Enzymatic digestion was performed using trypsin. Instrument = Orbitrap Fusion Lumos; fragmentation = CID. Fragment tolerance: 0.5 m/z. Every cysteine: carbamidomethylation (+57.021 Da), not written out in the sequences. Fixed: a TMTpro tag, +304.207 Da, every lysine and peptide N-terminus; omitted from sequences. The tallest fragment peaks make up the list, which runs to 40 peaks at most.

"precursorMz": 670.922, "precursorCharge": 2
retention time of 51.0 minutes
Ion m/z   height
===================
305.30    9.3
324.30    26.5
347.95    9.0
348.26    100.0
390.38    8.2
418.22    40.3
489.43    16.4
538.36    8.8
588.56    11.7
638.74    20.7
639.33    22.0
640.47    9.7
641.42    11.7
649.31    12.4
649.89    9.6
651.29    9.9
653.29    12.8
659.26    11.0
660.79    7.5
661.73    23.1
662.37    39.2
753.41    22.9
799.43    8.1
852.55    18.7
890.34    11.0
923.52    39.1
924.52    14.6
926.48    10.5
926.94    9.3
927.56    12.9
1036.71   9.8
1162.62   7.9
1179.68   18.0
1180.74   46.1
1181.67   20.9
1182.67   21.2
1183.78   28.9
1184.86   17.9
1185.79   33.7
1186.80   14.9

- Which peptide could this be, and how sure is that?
  - IAVNTSK, 0.99

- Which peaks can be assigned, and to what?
  538.36 is y2 | 639.33 is y3 | 753.41 is y4 | 852.55 is y5 | 923.52 is y6 | 418.22 is b1 | 489.43 is b2 | 588.56 is b3 | 890.34 is b6 | 390.38 is a1 | 662.37 is prec-H2O(2+) | 640.47 is y3 13C | 924.52 is y6 13C

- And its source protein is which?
  Poly(A)-specific ribonuclease PARN (PARN, O95453), residues 493 to 499.

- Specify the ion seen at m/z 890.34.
  m/z 890.34 corresponds to b6, i.e. the first 6 residues (IAVNTS), charge 1+.

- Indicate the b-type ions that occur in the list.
  b1, b2, b3 and b6.